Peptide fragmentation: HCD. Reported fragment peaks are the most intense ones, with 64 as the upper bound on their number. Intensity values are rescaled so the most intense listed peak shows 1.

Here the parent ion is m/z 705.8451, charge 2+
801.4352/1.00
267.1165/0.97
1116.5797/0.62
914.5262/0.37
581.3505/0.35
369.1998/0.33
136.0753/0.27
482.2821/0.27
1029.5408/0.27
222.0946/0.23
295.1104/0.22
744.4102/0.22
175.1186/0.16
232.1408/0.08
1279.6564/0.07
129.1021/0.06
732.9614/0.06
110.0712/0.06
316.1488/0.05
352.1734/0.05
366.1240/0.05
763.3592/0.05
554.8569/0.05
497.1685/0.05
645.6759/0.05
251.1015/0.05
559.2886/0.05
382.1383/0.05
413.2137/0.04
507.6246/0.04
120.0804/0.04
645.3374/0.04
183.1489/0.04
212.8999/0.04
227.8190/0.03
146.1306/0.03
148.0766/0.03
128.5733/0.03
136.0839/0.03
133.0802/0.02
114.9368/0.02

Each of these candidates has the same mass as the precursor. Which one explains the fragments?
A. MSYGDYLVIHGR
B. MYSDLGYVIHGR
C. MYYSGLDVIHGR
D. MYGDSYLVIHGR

Answer: B
The matched b and y ions number 8 for A, 14 for B, 8 for C and 8 for D.

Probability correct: 99%
What each peak is: immonium H = 110.0712, immonium Y = 136.0753, y1 = 175.1186, y2 = 232.1408, internal YS = 251.1015, a2 = 267.1165, b2 = 295.1104, internal SDL = 316.1488, y3-NH3 = 352.1734, y3 = 369.1998, b3 = 382.1383, y4 = 482.2821, b4 = 497.1685, y5 = 581.3505, y6 = 744.4102, y7 = 801.4352, y8 = 914.5262, y9 = 1029.5408, y10 = 1116.5797, y11 = 1279.6564